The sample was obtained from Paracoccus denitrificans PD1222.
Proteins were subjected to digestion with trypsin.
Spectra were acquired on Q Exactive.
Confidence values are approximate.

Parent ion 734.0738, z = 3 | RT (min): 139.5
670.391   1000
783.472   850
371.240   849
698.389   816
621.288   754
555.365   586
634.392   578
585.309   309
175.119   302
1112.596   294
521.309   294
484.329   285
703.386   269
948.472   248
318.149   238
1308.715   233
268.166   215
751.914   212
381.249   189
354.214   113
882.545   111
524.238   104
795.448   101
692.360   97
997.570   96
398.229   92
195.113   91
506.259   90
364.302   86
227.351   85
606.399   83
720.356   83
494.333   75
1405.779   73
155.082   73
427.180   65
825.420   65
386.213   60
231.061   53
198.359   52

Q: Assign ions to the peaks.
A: 155.08 = internal-PG; 175.12 = y1; 195.11 = internal-PP; 231.06 = internal-DD; 268.17 = internal-PGL; 318.15 = b3; 354.21 = y3-NH3; 371.24 = y3; 381.25 = internal-PGLL; 484.33 = y4; 506.26 = internal-PPPVD; 521.31 = b6-CH4SO; 524.24 = internal-PPVDD; 555.37 = y5; 585.31 = b6; 621.29 = internal-PPPVDD; 634.39 = b7-CH4SO; 670.39 = y6; 698.39 = b7; 703.39 = y13++; 751.91 = y14++; 783.47 = y7; 795.45 = b8; 882.55 = y8; 997.57 = y9; 1112.60 = y10; 1308.72 = y12; 1405.78 = y13

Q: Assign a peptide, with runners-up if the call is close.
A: LGM(ox)PGLLPPPVDDVLDAIPVR
Probability: 0.99

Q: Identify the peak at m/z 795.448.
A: At m/z 795.448 the ion is b8, which denotes the first 8 residues (LGMPGLLP), charge 1+.

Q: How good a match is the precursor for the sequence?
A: Expected m/z 734.0731; deviation +1.0 ppm.

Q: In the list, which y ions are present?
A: y1, y3, y4, y5, y6, y7, y8, y9, y10, y12, y13 and y14.